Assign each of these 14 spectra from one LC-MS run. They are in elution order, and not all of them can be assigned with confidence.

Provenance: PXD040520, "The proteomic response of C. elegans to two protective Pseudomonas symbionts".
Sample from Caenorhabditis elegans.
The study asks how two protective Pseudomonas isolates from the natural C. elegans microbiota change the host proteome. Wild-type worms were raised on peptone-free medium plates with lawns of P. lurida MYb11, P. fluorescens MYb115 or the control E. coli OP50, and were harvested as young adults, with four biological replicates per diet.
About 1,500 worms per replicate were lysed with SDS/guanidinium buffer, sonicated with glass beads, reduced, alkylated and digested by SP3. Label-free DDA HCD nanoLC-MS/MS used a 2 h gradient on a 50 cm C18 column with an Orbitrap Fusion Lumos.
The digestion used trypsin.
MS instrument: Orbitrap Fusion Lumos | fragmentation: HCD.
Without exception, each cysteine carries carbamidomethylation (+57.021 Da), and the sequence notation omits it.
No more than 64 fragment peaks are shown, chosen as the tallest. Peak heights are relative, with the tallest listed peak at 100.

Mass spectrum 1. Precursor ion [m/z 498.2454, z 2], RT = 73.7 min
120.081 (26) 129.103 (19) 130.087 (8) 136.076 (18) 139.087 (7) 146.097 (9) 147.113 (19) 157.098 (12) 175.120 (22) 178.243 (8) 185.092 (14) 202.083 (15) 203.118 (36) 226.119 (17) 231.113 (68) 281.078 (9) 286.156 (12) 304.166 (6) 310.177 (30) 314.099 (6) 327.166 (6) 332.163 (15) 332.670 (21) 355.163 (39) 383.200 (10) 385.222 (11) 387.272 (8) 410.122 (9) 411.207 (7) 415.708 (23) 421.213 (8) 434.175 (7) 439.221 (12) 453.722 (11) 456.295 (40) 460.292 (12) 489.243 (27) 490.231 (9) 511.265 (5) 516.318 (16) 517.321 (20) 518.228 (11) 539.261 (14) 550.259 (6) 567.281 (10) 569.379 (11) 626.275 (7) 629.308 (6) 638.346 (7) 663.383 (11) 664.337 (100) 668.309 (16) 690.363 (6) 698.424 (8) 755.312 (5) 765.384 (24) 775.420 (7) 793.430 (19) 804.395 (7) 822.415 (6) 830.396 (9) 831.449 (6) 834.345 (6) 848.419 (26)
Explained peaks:
y1 +K 147.113
y2 +Y 310.177
y3 +E 439.221
y4 +Q 567.281
y5 +P 664.337
y5^2+ 332.670
y6 +T 765.384
y6^2+ 383.200
y7 +G 822.415
b2 +(+26)-FG 231.113
b3 +T 332.163
y1-18 129.103
y1-17 130.087
y3-18 421.213
y4-17 550.259
y7-18 804.395
b4-18 411.207
b5-18 539.261
b6-18 668.309
a1 146.097
a2 203.118
a3 304.166
precursor-18^2+ 489.243
internal PQ 226.119
internal TPQ 327.166
internal PQE 355.163
internal PQEY 518.228
imm. F 120.081
imm. Y 136.076
Putative peptide: (+26)-FGTPQEYK
Assignment confidence: 85%
Lower-ranked matches: none found

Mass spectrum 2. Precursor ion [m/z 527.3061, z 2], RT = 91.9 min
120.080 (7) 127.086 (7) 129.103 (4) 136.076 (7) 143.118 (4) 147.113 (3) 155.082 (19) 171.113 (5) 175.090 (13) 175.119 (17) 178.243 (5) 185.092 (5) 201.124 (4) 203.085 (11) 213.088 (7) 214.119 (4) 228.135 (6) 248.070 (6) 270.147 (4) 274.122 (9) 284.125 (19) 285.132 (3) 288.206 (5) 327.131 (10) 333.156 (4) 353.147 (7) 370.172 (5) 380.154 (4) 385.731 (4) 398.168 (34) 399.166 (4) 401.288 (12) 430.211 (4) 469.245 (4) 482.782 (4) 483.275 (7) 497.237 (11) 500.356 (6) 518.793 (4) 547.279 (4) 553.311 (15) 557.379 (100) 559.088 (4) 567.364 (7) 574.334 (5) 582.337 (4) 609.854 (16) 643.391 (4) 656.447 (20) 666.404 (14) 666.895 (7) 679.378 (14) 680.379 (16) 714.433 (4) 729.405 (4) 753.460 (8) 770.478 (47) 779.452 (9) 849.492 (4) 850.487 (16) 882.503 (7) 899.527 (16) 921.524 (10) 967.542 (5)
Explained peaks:
y1 +R 175.119
y5 557.379
y6 +V 656.447
y8 +EN 899.527
b2 +(+26)-AG 155.082
b3 +E 284.125
b4 +N 398.168
b5 +V 497.237
y7-17 753.460
y8-17 882.503
b4-18 380.154
a2 127.086
a4 370.172
a5 469.245
precursor-17^2+ 518.793
internal AV-28 143.118
internal AV 171.113
internal NV 214.119
Putative peptide: (+26)-AGENVLAVVR
Assignment confidence: 85%
Lower-ranked matches: none found

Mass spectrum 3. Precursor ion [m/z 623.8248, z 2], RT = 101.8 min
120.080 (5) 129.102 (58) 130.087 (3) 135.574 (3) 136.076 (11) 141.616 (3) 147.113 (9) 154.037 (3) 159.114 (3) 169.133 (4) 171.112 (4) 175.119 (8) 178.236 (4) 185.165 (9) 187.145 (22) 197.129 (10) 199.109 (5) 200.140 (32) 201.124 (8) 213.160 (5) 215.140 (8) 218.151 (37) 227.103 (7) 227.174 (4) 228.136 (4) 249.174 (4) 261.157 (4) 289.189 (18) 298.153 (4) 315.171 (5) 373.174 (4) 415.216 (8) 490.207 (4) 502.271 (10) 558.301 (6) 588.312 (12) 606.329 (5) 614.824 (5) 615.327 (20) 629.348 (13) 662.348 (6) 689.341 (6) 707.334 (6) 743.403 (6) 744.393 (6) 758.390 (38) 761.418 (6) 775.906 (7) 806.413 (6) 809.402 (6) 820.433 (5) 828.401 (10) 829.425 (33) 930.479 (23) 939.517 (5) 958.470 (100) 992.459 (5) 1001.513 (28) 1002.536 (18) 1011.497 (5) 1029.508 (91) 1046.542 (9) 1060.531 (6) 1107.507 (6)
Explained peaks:
y2 +KA 218.151
y3 +A 289.189
b2 +(+26)-RD 298.153
b4 +FL 558.301
b5 +A 629.348
b5^2+ 315.171
b6 +E 758.390
b7 +A 829.425
b7^2+ 415.216
b8 +E 958.470
b9 +A 1029.508
y2-18 200.140
y2-17 201.124
b9-18 1011.497
a8 930.479
a9 1001.513
precursor-18^2+ 614.824
imm. F 120.080
Putative peptide: (+26)-RDFLAEAEAKA
Assignment confidence: 75%
Lower-ranked matches: none found

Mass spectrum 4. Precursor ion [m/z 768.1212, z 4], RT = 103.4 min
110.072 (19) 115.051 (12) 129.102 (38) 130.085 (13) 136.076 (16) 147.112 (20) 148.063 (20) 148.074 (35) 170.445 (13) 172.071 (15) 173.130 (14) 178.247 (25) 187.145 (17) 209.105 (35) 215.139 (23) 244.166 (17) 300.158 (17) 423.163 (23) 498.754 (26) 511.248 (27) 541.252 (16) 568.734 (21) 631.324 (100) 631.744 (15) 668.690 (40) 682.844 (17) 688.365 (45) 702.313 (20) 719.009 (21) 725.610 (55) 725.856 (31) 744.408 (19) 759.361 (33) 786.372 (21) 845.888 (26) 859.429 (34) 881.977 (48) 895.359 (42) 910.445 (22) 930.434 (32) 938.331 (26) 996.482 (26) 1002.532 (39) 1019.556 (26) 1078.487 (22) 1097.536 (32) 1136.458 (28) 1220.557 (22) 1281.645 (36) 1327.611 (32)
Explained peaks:
y1 +K 147.112
y6 631.324
y7 +I 744.408
y8 +D 859.429
y9 +H 996.482
y9^2+ 498.754
y10 +T 1097.536
y12 +AI 1281.645
y17^2+ 881.977
y20^2+ +P(ox)GA 1002.532
y20^3+ 668.690
b2 +GN 172.071
b10 938.331
b20^2+ 930.434
y1-18 129.102
y1-17 130.085
internal P(ox)GHD 423.163
internal P(ox)GAP(ox)GV 511.248
imm. H 110.072
Putative peptide: GNP(ox)GHDGDDGKP(ox)GAP(ox)GVIVAITHDIPGGCIK
Assignment confidence: 35%
Lower-ranked matches: none found

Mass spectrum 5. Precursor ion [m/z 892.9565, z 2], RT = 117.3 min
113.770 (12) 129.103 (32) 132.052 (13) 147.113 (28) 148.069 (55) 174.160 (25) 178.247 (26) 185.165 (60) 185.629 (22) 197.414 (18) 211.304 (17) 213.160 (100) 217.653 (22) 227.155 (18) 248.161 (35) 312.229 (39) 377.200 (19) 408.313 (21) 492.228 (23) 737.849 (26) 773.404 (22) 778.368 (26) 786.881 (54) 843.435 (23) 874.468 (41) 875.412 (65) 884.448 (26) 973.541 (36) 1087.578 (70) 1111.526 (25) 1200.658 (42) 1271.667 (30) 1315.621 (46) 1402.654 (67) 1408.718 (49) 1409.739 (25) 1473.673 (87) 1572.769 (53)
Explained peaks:
y1 +K 147.113
y2 +T 248.161
y3 +E 377.200
y4 +D 492.228
y11 1315.621
y12 +S 1402.654
y13 +A 1473.673
y14 +V 1572.769
y14^2+ 786.881
y15^2+ +L 843.435
b2 +VL 213.160
b3 +V 312.229
b13 1408.718
y1-18 129.103
y14-17^2+ 778.368
a2 185.165
precursor-17^2+ 884.448
Putative peptide: VLVASNFNEIALDETK with a sodium ion in place of a proton (+21.982 Da); the site is not settled
Assignment confidence: 90%
Lower-ranked matches: none found

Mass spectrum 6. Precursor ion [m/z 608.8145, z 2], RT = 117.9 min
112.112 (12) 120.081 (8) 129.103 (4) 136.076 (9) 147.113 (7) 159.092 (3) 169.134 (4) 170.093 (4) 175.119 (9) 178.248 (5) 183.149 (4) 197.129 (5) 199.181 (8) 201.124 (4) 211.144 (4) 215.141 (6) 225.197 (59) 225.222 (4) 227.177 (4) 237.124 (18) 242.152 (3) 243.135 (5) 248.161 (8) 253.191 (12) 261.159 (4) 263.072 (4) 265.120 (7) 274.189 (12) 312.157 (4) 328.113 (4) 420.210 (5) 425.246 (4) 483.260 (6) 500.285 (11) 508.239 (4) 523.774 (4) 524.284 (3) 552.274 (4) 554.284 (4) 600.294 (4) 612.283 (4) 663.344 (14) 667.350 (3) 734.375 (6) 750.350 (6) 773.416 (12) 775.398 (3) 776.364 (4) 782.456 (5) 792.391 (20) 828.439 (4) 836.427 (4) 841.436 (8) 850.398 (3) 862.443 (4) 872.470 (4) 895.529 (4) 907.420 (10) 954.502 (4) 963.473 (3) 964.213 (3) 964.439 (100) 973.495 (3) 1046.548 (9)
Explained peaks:
y1 +R 175.119
y2 +V 274.189
y4 +PE 500.285
y5 +Y 663.344
y6 +E 792.391
y7 +D 907.420
y8 +G 964.439
b2 +(+26)-LL 253.191
b5 +GDE 554.284
y4-17 483.260
a1 112.112
a2 225.197
imm. Y 136.076
Putative peptide: (+26)-LLGDEYPEVR
Assignment confidence: 80%
Lower-ranked matches: none found

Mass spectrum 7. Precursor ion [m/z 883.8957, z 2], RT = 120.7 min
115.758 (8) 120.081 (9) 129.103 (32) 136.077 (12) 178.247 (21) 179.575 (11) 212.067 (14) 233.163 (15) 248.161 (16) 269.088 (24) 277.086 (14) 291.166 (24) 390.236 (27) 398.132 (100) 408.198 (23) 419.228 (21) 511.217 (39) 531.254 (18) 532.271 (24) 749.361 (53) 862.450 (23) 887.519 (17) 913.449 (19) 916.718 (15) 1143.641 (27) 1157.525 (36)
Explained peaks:
y4 532.271
y7 +YAF 913.449
y9 +DE 1157.525
b2 +N(-nh3)N 212.067
b3 +G 269.088
b4 +E 398.132
b5 +L 511.217
y1-18 129.103
imm. F 120.081
imm. Y 136.077
Putative peptide: N(-nh3)NGELVDEYAFQEQK
Assignment confidence: 35%
Lower-ranked matches: NN(-nh3)GELVDEYAFQEQK 35%

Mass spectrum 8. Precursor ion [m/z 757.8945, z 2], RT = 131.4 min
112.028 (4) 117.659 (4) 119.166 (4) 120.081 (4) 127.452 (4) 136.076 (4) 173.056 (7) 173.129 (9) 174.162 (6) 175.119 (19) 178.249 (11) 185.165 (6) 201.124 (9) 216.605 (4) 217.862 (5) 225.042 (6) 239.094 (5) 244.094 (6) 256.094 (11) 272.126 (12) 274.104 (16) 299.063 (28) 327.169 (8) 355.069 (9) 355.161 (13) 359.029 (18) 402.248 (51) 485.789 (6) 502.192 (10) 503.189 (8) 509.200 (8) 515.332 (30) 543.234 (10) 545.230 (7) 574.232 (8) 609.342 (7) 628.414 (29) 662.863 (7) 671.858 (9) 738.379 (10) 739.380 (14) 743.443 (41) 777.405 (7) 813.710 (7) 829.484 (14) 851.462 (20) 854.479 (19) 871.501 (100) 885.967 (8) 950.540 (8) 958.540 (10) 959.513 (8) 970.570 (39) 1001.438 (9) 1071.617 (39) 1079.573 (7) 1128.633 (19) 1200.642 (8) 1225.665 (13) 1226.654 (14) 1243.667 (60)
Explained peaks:
y1 +R 175.119
y4 +GGI 402.248
y5 +L 515.332
y6 +I 628.414
y7 +D 743.443
y8 +Q 871.501
y9 +V 970.570
y9^2+ 485.789
y10 +T 1071.617
y11 +G 1128.633
y12 +N(deam) 1243.667
b2 +GD 173.056
b3 +V 272.126
y8-17 854.479
y12-18 1225.665
y13-18^2+ 662.863
internal TV-28 173.129
internal TV 201.124
internal QD 244.094
internal N(deam)GT-18 256.094
internal N(deam)GT 274.104
Putative peptide: GDVN(deam)GTVQDILGGIR
Assignment confidence: 99%
Lower-ranked matches: none found

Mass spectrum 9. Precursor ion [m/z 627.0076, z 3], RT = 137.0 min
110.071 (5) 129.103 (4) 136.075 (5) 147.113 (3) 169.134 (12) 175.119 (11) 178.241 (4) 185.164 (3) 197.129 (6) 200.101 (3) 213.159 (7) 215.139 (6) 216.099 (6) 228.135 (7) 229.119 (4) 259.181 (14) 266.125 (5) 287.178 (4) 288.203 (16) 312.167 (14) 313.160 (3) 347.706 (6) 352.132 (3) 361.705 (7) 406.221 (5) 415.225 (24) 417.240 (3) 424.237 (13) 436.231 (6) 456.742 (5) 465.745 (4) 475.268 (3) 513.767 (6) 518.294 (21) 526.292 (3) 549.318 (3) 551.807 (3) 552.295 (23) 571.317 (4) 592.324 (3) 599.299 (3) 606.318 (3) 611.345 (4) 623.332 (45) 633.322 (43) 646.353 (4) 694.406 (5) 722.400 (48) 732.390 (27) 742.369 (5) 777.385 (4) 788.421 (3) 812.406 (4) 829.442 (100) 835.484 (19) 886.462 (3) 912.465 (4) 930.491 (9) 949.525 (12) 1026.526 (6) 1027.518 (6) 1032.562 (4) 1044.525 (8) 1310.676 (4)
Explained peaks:
y1 +R 175.119
y2 +I 288.203
y4 +TE 518.294
y5 +D 633.322
y6 +V 732.390
y7 +P 829.442
y7^2+ 415.225
y8 +T 930.491
y8^2+ 465.745
y9 +N 1044.525
b2 +(+26)-FL 287.178
b3 +H 424.237
b4 +Q 552.295
b5 +A 623.332
b5^2+ 312.167
b6 +V 722.400
b6^2+ 361.705
b7 +L 835.484
b8 +N 949.525
b8^2+ 475.268
y8-18^2+ 456.742
y9-18 1026.526
y9-17 1027.518
y9-18^2+ 513.767
b3-18 406.221
b9-18 1032.562
a2 259.181
a6 694.406
internal PV-28 169.134
internal VL-28 185.164
internal PV 197.129
internal VL 213.159
internal NT 216.099
internal LN 228.135
internal HQ 266.125
internal HQAV 436.231
imm. H 110.071
Putative peptide: (+26)-FLHQAVLNTPVDTEIR
Assignment confidence: 80%
Lower-ranked matches: none found

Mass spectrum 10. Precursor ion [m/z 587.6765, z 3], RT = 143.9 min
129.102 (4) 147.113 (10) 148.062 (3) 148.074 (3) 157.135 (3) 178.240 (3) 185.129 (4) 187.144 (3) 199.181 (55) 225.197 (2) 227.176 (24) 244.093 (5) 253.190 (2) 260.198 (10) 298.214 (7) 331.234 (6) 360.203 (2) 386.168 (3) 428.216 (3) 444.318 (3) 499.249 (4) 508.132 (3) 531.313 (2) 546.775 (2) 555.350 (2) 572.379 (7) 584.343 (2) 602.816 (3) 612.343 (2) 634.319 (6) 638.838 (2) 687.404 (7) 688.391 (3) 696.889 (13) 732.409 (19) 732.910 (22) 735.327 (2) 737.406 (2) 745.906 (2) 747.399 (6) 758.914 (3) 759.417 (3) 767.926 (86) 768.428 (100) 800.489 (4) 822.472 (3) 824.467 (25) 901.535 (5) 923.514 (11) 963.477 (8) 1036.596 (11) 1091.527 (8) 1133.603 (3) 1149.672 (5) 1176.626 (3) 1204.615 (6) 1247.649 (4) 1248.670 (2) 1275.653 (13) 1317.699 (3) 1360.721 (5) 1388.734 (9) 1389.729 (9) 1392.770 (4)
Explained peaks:
y1 +K 147.113
y2 +L 260.198
y3 +A 331.234
y4 +L 444.318
y5 +Q 572.379
y7 +LD(na) 822.472
y8 +T 923.514
y9 +I 1036.596
y10 +I 1149.672
y13 +GGE 1392.770
y13^2+ 696.889
y14^2+ +A 732.409
y15^2+ +A 767.926
y16^2+ +L 824.467
b2 +IL 227.176
b3 +A 298.214
b7 612.343
b13 1317.699
y1-18 129.102
y5-17 555.350
y15-18^2+ 758.914
y15-17^2+ 759.417
a2 199.181
a7 584.343
internal LA-28 157.135
internal LA 185.129
internal GGE 244.093
y14^2+ M+1 732.910
y15^2+ M+1 768.428
Putative peptide: ILAAGGEIITLDQLALK and a sodium ion in place of a proton (+21.982 Da), position not fixed by the fragments
Assignment confidence: 90%
Lower-ranked matches: none found

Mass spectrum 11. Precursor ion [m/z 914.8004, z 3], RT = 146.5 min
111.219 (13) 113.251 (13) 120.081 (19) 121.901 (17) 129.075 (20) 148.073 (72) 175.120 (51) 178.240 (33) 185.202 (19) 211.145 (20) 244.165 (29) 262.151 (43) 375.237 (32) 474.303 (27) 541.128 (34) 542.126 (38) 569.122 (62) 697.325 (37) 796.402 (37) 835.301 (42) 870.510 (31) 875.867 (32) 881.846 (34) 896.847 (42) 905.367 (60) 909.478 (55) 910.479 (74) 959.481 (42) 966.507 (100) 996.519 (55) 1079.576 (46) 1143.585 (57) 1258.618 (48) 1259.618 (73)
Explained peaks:
y2 +PK 244.165
y7 697.325
y8 +V 796.402
y9 +L 909.478
y10 +G 966.507
y11 +L 1079.576
y20-17^2+ 996.519
y9 M+1 910.479
Putative peptide: QM(ox)EQAGAILTTSEATILGLVGGSDHPK picked at isotope +2
Assignment confidence: 60%
Lower-ranked matches: none found

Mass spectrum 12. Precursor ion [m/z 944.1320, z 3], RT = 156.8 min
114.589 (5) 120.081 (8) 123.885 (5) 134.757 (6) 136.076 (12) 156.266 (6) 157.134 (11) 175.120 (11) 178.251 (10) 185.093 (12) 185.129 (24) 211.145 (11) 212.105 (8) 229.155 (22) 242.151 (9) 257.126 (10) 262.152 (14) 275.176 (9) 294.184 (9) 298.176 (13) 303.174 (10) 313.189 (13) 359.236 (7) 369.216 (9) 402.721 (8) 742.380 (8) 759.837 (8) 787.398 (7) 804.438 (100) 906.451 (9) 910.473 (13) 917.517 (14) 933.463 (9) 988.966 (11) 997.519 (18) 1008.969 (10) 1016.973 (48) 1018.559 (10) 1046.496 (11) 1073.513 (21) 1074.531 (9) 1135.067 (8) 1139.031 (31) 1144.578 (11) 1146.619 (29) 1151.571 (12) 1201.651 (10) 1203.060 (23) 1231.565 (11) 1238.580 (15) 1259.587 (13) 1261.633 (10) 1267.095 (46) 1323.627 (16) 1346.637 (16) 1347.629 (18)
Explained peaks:
y1 +R 175.120
y2 +Q 303.174
y6 804.438
y6^2+ 402.721
y7 +I 917.517
y8 +T 1018.559
y9 +Q 1146.619
y17^2+ 1016.973
y18^2+ +I 1073.513
y19^2+ +M 1139.031
y20^2+ +Q 1203.060
y21^2+ +A 1238.580
y22^2+ +G 1267.095
y23^2+ +I 1323.627
b2 +IA 185.129
y6-17 787.398
a2 157.134
internal IP 211.145
internal LQ 242.151
internal QQ 257.126
internal LAQ 313.189
imm. F 120.081
imm. Y 136.076
Putative peptide: IAIGAQMIGLAQGCFDQTIPYLQQR and a potassium ion in place of a proton (+37.956 Da), position not fixed by the fragments
Assignment confidence: 90%
Lower-ranked matches: none found

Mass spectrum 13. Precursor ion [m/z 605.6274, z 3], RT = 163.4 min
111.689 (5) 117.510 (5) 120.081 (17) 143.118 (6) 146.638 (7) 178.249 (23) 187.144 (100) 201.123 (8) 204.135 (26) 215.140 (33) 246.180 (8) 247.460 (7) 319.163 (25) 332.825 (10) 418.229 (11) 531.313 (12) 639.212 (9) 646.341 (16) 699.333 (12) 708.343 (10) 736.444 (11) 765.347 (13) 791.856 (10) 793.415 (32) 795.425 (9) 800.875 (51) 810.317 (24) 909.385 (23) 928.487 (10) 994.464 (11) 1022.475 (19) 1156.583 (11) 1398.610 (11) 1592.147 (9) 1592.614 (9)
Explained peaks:
y2 +GK 204.135
y3 +D 319.163
y4 +V 418.229
y5 +L 531.313
y6 +D 646.341
y7 +F 793.415
y10 +E(na)VL 1156.583
y13^2+ +DEE 765.347
y14^2+ +A 800.875
b2 +TL 215.140
b7 810.317
b8 +V 909.385
b9 +L 1022.475
y12-17^2+ 699.333
y14-18^2+ 791.856
a2 187.144
imm. F 120.081
Putative peptide: TLADEEEVLFDLVDGK plus a sodium ion in place of a proton (+21.982 Da), site not determined
Assignment confidence: 90%
Lower-ranked matches: none found

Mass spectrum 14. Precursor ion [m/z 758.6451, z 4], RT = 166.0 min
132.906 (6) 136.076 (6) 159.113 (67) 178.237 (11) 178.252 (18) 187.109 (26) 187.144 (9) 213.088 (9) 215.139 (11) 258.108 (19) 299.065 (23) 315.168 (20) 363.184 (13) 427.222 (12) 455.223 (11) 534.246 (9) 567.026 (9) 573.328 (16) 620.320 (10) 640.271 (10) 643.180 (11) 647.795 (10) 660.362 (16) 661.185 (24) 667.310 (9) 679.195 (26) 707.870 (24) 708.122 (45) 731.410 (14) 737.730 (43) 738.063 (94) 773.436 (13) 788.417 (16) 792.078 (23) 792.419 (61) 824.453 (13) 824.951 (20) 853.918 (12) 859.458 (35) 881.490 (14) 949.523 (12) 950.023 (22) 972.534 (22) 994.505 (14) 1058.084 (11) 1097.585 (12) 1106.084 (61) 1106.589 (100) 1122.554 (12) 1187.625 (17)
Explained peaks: none
Putative peptide: no peptide assigned